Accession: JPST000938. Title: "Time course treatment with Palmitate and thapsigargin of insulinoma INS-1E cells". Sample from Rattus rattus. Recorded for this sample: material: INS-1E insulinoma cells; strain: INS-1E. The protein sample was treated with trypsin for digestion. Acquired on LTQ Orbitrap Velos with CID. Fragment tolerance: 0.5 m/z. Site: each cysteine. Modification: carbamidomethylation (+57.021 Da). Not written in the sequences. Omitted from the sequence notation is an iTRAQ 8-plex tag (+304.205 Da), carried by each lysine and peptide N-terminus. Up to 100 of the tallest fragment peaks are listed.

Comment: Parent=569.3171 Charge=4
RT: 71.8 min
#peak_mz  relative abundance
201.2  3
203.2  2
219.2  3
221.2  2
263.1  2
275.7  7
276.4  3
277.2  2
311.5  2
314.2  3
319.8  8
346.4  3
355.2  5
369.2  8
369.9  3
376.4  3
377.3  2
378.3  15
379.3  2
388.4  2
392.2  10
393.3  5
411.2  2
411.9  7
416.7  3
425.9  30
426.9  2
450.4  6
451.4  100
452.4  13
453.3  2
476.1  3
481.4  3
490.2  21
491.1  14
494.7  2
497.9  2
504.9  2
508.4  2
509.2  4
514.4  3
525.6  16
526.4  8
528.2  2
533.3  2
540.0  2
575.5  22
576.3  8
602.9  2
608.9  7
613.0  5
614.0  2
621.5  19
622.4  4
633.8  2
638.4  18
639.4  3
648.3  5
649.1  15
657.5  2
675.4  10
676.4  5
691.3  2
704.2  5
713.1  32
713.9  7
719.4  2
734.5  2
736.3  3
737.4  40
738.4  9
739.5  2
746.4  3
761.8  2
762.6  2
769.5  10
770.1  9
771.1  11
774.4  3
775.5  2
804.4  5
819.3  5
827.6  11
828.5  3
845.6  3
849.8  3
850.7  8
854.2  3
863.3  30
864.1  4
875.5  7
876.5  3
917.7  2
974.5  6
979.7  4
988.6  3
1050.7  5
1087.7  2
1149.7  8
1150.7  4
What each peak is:
b3(2+)	319.8
b1	376.4
y1	451.4
y1+i	452.4
y6(2+) or b6(2+)	490.2
b7(2+)	525.6
b8(2+)	575.5
y8(2+)	613.0
y3	621.5
y3+i	622.4
b3	638.4
b9(2+)	649.1
y10(2+)	713.1
b4	737.4
b4+i	738.4
y11(2+)	769.5
b11(2+)	771.1
b12(2+)	827.6
b13(2+)	863.3
b6	979.7
b7	1050.7
b8	1149.7
b8+i	1150.7
Best match: ADM(ox)VIEAVFEDLAVK (99%)
Elemental formula: C88[13C]14H168N22[15N]2O31S
Precursor mass error: -2.0 ppm
Share of listed intensity explained: 55%
Backbone bonds with an ion: 12 of 14
Source protein: Trifunctional enzyme subunit alpha, mitochondrial (Hadha, Q64428)
Observed mass: 2273.239 Da
Residues whose order the peaks leave open: D2-M3, E10-D11